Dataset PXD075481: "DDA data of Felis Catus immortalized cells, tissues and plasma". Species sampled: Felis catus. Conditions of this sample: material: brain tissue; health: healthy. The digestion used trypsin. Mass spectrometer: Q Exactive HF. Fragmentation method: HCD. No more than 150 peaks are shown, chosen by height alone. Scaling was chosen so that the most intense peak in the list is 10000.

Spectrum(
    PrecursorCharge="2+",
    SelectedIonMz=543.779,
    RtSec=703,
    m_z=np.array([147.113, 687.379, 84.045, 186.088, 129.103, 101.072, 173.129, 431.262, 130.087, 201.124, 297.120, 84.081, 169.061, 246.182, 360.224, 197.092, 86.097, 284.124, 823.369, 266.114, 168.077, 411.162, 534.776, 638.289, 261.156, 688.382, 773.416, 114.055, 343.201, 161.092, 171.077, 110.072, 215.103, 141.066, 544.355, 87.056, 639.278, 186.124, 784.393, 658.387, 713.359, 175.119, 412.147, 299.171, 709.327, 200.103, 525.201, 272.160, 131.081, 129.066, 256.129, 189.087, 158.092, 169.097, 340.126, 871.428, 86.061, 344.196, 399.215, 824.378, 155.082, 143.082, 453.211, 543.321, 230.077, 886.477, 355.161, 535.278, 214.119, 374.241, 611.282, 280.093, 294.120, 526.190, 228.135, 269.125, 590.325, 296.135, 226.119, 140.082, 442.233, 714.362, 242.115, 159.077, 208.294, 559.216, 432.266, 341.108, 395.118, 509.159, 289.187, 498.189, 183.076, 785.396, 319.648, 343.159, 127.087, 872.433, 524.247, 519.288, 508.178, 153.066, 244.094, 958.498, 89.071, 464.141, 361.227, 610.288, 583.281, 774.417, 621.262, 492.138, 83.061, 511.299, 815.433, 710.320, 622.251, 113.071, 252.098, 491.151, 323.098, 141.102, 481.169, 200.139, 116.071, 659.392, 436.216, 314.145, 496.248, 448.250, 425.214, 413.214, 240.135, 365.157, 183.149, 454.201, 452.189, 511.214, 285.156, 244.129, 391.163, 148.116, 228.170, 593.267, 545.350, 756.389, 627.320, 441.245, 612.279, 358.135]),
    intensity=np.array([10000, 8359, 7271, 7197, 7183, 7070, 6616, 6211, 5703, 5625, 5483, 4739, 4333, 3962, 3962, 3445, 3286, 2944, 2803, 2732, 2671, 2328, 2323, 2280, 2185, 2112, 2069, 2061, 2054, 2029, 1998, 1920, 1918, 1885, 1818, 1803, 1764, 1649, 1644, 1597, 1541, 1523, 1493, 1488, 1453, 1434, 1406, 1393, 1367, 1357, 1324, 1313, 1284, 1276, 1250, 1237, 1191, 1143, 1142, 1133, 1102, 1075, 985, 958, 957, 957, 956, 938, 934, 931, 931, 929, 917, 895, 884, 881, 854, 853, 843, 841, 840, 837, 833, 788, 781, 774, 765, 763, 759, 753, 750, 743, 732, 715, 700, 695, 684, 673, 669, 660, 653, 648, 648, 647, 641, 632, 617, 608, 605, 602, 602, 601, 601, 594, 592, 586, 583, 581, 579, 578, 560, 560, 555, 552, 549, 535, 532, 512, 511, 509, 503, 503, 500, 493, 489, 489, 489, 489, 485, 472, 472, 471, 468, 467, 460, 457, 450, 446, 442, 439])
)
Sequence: QGQDNLANVK
Posterior probability: 99%
Runners-up: nothing close
Mods: none | Elemental formula: C44H75N15O17 | Matched intensity: 52% | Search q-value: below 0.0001 | Order taken from the database: N5-L6
Fragment annotation: y1 147.113, y2 246.182, y3 360.224, y4 431.262, y6 658.387, y7 773.416, y9 958.498, b2 186.088, b3 314.145, y1-H2O 129.103, y1-NH3 130.087, y2-H2O 228.170, y3-NH3 343.201, y7-NH3 756.389, y8-H2O²⁺ 442.233, b2-H2O 168.077, b2-NH3 169.061, b3-H2O 296.135, b3-NH3 297.120, b4-H2O 411.162, b4-NH3 412.147, b5-H2O 525.201, b5-NH3 526.190, b6-H2O 638.289, b6-NH3 639.278, b7-H2O 709.327, b8-H2O 823.369, a1 101.072, a2 158.092, parent-H2O²⁺ 534.776, int. NV-CO 186.124, int. NL-CO 200.139, int. NV 214.119, int. NL 228.135, int. DN 230.077, int. QD 244.094, int. ANV 285.156, int. NLA 299.171, int. DNL 343.159, int. QDN 358.135, int. NLAN 413.214, Q-NH3 immonium 84.045, K-NH3 immonium 84.081, L/I immonium 86.097, N immonium 87.056, y1 isotope 148.116, y3 isotope 361.227, y4 isotope 432.266, parent-H2O²⁺ isotope 535.278, y6 isotope 659.392, y7 isotope 774.417, b8-H2O isotope 824.378